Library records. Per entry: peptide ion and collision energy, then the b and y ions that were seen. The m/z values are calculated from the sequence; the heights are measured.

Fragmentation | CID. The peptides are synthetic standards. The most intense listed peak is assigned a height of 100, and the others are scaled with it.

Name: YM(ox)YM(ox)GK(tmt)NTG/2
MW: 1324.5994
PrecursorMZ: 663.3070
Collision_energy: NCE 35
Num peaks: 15
291.13 6 y3
311.11 39 b2
426.73 15 y6^2+
474.17 27 b3
508.26 94 y7^2+
518.25 21 b6^2+
575.27 58 b7^2+
581.78 24 y8^2+
621.20 33 b4
625.79 61 b8^2+
648.39 18 y4
705.41 52 y5
852.44 33 y6
1015.51 100 y7
1035.48 15 b6

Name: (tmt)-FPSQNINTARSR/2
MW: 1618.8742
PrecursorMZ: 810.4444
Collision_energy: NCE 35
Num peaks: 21
377.24 100 b1
489.29 6 y4
530.29 6 y9^2+
561.32 12 b3
590.34 12 y5
622.33 82 y11^2+
679.87 24 b10^2+
689.38 35 b4
704.38 12 y6
723.39 82 b11^2+
803.42 24 b5
916.51 18 b6
931.51 6 y8
1030.55 18 b7
1059.57 6 y9
1131.60 12 b8
1146.60 6 y10
1202.64 12 b9
1243.65 53 y11
1358.74 12 b10
1445.77 18 b11

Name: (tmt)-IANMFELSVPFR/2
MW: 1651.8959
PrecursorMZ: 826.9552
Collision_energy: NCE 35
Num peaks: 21
322.19 2 y2
343.25 37 b1
359.72 5 y6^2+
414.29 23 b2
419.24 40 y3
518.31 13 y4
528.33 38 b3
605.34 20 y5
659.37 39 b4
718.42 84 y6
806.44 31 b5
847.47 18 y7
935.49 81 b6
994.54 40 y8
1048.57 30 b7
1125.58 24 y9
1135.60 35 b8
1234.67 18 b9
1239.62 43 y10
1310.66 100 y11
1478.79 10 b11

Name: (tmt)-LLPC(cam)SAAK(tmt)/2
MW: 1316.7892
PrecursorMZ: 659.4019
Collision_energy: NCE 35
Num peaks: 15
343.25 47 b1
376.28 8 y1
431.74 3 y6^2+
447.31 8 y2
456.34 59 b2
488.28 4 y7^2+
518.35 5 y3
605.38 8 y4
713.42 2 b4
765.41 5 y5
800.45 2 b5
862.47 100 y6
871.49 3 b6
942.53 3 b7
975.55 18 y7

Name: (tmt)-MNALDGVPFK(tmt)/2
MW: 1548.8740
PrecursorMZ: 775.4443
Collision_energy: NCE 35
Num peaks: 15
361.21 6 b1
376.28 13 y1
475.25 9 b2
523.34 3 y2
546.29 14 b3
620.40 100 y3
659.37 16 b4
719.47 3 y4
831.42 12 b6
891.51 8 y6
930.49 39 b7
1004.60 5 y7
1075.63 3 y8
1174.61 2 b9
1189.68 4 y9

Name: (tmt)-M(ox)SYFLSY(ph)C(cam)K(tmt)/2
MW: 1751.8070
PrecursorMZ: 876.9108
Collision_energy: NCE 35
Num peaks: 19
376.28 23 y1
377.21 12 b1
464.24 11 b2
490.23 5 y5^2+
536.31 39 y2
563.76 28 y6^2+
627.30 48 b3
688.81 29 y8^2+
774.37 54 b4
779.34 33 y3
866.37 65 y4
887.45 34 b5
974.49 11 b6
979.45 76 y5
1126.52 100 y6
1217.52 7 b7
1289.58 32 y7
1376.62 53 y8
1377.55 37 b8

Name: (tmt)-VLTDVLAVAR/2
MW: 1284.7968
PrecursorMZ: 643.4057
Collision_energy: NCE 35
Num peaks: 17
246.16 2 y2
329.24 36 b1
345.22 2 y3
416.26 4 y4
442.32 20 b2
529.35 6 y5
543.37 8 b3
628.41 96 y6
658.40 100 b4
743.44 13 y7
757.47 44 b5
844.49 32 y8
870.55 23 b6
941.59 36 b7
957.57 66 y9
1040.66 17 b8
1111.69 14 b9

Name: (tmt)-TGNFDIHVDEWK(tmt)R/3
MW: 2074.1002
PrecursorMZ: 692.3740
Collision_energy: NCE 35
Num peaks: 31
331.22 2 b1
359.73 6 y3^2+
388.24 1 b2
424.25 44 y4^2+
481.77 2 y5^2+
502.28 3 b3
507.76 5 b7^2+
531.30 3 y6^2+
532.38 2 y2
557.30 2 b8^2+
599.83 10 y7^2+
614.81 5 b9^2+
649.35 6 b4
656.37 100 y8^2+
679.33 3 b10^2+
713.89 3 y9^2+
718.46 2 y3
764.38 60 b5
787.42 4 y10^2+
844.44 2 y11^2+
847.50 6 y4
872.95 11 y12^2+
877.46 14 b6
951.00 18 b12^2+
962.53 15 y5
1014.52 2 b7
1061.59 4 y6
1113.59 1 b8
1198.65 2 y7
1228.62 14 b9
1357.66 2 b10

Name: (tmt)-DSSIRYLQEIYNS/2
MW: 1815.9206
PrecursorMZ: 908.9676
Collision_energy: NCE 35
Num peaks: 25
345.20 7 b1
383.16 1 y3
432.23 1 b2
519.26 3 b3
532.80 1 b7^2+
596.83 10 b8^2+
632.35 3 b4
649.84 1 y10^2+
661.35 70 b9^2+
717.89 61 b10^2+
753.34 1 y6
788.45 5 b5
799.42 59 b11^2+
856.45 100 b12^2+
866.43 1 y7
951.51 2 b6
1064.59 6 b7
1185.59 3 y9
1192.65 7 b8
1298.67 1 y10
1321.69 11 b9
1385.71 2 y11
1434.78 11 b10
1472.74 12 y12
1597.84 3 b11

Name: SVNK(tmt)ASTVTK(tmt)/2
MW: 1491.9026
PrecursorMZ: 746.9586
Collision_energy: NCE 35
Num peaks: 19
301.15 2 b3
376.28 10 y1
459.27 2 b7^2+
477.32 13 y2
508.80 1 b8^2+
559.32 2 b9^2+
576.39 8 y3
596.89 10 y7^2+
653.91 17 y8^2+
658.41 14 b4
677.44 12 y4
703.44 24 y9^2+
729.45 100 b5
764.47 13 y5
816.48 7 b6
835.51 15 y6
917.53 5 b7
1016.59 8 b8
1117.64 5 b9

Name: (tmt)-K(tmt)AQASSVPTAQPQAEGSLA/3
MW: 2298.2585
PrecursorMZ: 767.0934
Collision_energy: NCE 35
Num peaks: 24
472.80 2 b5^2+
476.24 2 y5
516.32 9 b6^2+
547.27 3 y6
565.85 100 b7^2+
587.43 3 b1
614.38 2 b8^2+
658.47 5 b2
664.90 29 b9^2+
675.33 2 y7
700.42 52 b10^2+
786.52 2 b3
857.56 2 b4
877.00 15 b13^2+
900.44 9 y9
912.52 18 b14^2+
971.48 3 y10
977.04 20 b15^2+
1005.55 5 b16^2+
1031.62 3 b6
1049.07 9 b17^2+
1072.53 2 y11
1130.69 15 b7
1169.58 23 y12

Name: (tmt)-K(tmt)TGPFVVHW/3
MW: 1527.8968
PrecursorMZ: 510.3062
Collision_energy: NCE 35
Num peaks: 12
205.10 3 y1
342.16 14 y2
344.18 1 y5^2+
373.25 1 b3^2+
441.22 1 y3
495.31 19 b5^2+
544.85 42 b6^2+
594.38 100 b7^2+
662.91 16 b8^2+
687.36 6 y5
688.48 4 b2
1187.76 1 b7

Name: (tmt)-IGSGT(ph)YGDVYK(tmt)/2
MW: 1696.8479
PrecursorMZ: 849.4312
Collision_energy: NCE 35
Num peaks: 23
343.25 20 b1
376.28 39 y1
400.28 6 b2
487.31 5 b3
539.34 91 y2
544.33 5 b4
577.77 3 y7^2+
606.28 4 y8^2+
638.41 65 y3
678.31 15 y10^2+
725.34 9 b5
753.43 10 y4
810.46 40 y5
888.41 3 b6
945.43 3 b7
973.52 100 y6
1060.45 34 b8
1154.53 2 y7
1159.52 8 b9
1211.55 3 y8
1298.59 2 y9
1322.59 11 b10
1355.61 17 y10

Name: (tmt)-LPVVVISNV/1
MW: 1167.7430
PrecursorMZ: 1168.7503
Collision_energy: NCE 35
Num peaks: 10
343.25 9 b1
440.31 2 b2
531.31 1 y5
539.38 20 b3
638.44 53 b4
737.51 95 b5
826.50 18 y8
850.60 100 b6
937.63 43 b7
1051.67 32 b8